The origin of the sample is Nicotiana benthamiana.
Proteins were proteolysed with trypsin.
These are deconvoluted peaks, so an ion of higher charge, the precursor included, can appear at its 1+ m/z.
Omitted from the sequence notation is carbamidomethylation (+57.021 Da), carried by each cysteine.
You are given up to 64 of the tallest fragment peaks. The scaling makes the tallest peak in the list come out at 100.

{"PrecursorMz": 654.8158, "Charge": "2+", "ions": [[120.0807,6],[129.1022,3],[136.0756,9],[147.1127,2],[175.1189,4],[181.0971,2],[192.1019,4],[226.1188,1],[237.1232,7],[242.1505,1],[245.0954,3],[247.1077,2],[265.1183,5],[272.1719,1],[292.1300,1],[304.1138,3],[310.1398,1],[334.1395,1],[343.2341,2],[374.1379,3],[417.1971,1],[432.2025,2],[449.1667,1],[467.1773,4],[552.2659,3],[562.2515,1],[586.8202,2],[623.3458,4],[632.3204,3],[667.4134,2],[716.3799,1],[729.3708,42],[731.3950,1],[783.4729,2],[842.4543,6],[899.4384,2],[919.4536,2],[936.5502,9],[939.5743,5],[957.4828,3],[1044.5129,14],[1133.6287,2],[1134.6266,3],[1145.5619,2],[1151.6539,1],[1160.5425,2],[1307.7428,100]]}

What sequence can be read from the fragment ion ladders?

The precursor's neutral mass is 1307.617 Da, given m/z 654.8158 and charge 2+.

y ladder as read from the C-terminus, with water plus a proton (19.018) as the base:
y1 175.1189: +156.1011 = R
y2 272.1719: +97.0530 = P
y3 432.2025: +160.0306 = C(+57.02)
y5 632.3204: +200.1179 = a gap (could be L/I + S, or T + V, in either order)
y6 729.3708: +97.0504 = P
y7 842.4543: +113.0835 = L/I
y8 957.4828: +115.0285 = D
y9 1044.5129: +87.0301 = S
y10 1145.5619: +101.0490 = T
Beyond the last y ion, up to the whole peptide (MH+): 163.06 = Y

b ions in order from the N-terminus, measured from a proton (1.007):
b2 265.1183: +264.1110 = a gap (could be T + Y, in either order)
b4 467.1773: +202.0590 = a gap (could be A + M, or D + S, in either order)

Result: YTSDLP<200.1179>CPR, incomplete where a mass is shown. L stands for leucine or isoleucine, which have the same mass.

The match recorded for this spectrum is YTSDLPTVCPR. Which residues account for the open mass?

TV accounts for the 200.1179 gap (calc. 200.116).
The whole peptide comes to 1307.618 Da, against 1307.617 measured.

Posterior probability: 99%
Marked peaks: imm(Y) 136.0756; y1 175.1189; a2 237.1232; b2-H2O 247.1077; b2 265.1183; y2 272.1719; int. TSD 304.1138; b3-H2O 334.1395; int. TSDL 417.1971; y3 432.2025; b4-H2O 449.1667; b4 467.1773; b5-H2O 562.2515; y5 632.3204; y6 729.3708; y7 842.4543; y8 957.4828; y9 1044.5129; y10 1145.5619